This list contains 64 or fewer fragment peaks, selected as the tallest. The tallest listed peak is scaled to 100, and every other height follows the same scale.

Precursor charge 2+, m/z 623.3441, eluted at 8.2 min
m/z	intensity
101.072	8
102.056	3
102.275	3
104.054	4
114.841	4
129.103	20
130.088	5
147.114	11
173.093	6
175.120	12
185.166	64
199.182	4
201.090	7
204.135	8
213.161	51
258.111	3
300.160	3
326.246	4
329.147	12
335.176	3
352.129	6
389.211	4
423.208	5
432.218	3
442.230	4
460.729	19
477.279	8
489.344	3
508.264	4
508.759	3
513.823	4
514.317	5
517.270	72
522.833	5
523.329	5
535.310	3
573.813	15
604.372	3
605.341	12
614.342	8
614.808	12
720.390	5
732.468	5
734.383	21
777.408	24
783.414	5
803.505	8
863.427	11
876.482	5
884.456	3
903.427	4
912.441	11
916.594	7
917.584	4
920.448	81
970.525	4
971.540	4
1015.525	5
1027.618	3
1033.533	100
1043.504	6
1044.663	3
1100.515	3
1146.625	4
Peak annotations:
101.07,Imm-Q
102.06,Imm-E
175.12,y1+
185.17,a2+
213.16,b2+
258.11,EQ internal
300.16,LGE internal
326.25,b3+
423.21,y7-H2O++
432.22,y7++
460.73,y8++
477.28,y4+
508.26,y9-H2O++
508.76,y9-NH3++
517.27,y9++
573.81,y10++
605.34,y5+
614.34,precursor-H2O++
734.38,y6+
863.43,y7+
903.43,y8-NH3+
920.45,y8+
1015.53,y9-H2O+
1033.53,y9+
1146.63,y10+
Match: VILGEEQSSKR 0.99
Mods: none | Precursor mass error: +0.9 ppm | Explained intensity: 69% | Bond coverage: 8 of 10 | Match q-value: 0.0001 | From protein: 4-hydroxy-3-methylbut-2-enyl diphosphate reductase (ispH, A0A8S0WGN4) | Residues: 478-488 | Observed mass: 1244.674 Da | Order not fixed by the main ion series: S8-K10
Another precursor seems to contribute: AEQLAKDLTKK, 2+, precursor 622.87. Ions: y1+ 147.11, b2+ 201.09, b3+ 329.15, b4+ 442.23, y4+ 489.34, y5+ 604.37, y6+ 732.47, y7+ 803.51, y8+ 916.59, b9+ 970.53

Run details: The biological source of the sample is Acididesulfobacillus acetoxydans. Sample conditions: strain: DSM 29876; material: cells; medium: anoxic basal medium with glycerol and yeast extract; time: mid-exponential phase; treatment: sulfate as electron acceptor (20 mM sulfate). The digest was prepared with trypsin. These are HCD spectra acquired on Orbitrap Exploris 480.